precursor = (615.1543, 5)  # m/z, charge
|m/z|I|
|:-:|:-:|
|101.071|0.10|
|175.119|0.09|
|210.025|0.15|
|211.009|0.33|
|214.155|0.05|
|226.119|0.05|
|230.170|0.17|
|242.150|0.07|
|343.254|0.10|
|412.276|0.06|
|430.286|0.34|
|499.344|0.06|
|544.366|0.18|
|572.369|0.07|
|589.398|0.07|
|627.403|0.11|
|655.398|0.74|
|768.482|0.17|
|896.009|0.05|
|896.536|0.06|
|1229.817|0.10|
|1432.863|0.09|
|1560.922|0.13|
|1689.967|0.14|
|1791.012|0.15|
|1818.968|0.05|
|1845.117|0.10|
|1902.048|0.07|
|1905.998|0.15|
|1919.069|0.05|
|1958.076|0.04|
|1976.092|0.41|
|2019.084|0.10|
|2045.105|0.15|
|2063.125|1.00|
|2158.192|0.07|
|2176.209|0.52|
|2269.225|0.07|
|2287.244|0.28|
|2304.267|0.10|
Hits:
1. (+229.16)-ISPQIQLSGQTEQTQK(+229.16)AGEGK(+229.16)R, probability 99%
Modifications: a TMT 6/10/11-plex tag on the N-terminus, a TMT 6/10/11-plex tag on K16 and a TMT 6/10/11-plex tag on K21
Monoisotopic mass: 3070.7343 Da
Precursor mass error: +0.3 ppm
Taxon: Homo sapiens
Precursor neutral mass: 3070.735 Da
Stretches of unproven order: P3-Q4, T14-E19, G20-K21
Matched peaks:
2063.125,y(15)
655.398,b(4)
2176.209,y(16)
1976.092,y(14)
430.286,b(2)
2287.244,y(17)-NH3
230.170,whole tag
768.482,b(5)
2045.105,y(15)-H2O
1791.012,y(12)
1689.967,y(11)
1560.922,y(10)
627.403,a(4)
2304.267,y(17)
101.071,immonium Q
343.254,b(1)
175.119,y(1)
1432.863,y(9)
589.398,y(3)
242.150,QI internal
1902.048,y(13)-NH3
572.369,y(3)-NH3
2158.192,y(16)-H2O
896.536,b(6)
499.344,a(3)
412.276,b(2)-H2O
1919.069,y(13)
226.119,PQ internal
896.009,y(12) 2+
214.155,QI-CO internal
1958.076,y(14)-H2O

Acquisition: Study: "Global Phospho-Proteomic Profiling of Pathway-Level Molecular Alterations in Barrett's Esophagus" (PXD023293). The sample originates from Homo sapiens. Recorded for this sample: material: esophageal biopsy; multiplexed: Barrett's esophagus, paired adjacent normal and non-Barrett's control biopsies. Proteins were proteolysed with trypsin. Measurements were performed with Q Exactive HF-X as the instrument. The peak lists were processed by MaxQuant, which moves fragments of known charge to their 1+ m/z.